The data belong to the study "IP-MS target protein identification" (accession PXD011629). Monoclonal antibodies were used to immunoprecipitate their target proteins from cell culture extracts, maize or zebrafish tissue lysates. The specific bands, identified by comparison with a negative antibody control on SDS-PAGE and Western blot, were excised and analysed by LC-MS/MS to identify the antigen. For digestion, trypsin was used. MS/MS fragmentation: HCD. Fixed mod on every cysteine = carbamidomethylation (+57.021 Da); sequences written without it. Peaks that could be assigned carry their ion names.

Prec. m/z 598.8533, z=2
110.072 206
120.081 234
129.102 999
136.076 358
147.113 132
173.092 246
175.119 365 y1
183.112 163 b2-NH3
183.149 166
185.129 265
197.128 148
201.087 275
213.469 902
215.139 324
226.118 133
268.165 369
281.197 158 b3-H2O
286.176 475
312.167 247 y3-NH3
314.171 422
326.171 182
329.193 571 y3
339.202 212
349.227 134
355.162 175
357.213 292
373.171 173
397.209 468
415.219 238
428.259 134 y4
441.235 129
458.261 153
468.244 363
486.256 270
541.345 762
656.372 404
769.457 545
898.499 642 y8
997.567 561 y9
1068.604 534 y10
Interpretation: KAVELDLVPGR (99%)
Modified residues: none
Precursor error: -0.4 ppm
Intensity explained: 25%
Backbone bonds with an ion: 6 of 10
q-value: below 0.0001
Residues the ladder does not order: E4-L7, P9-G10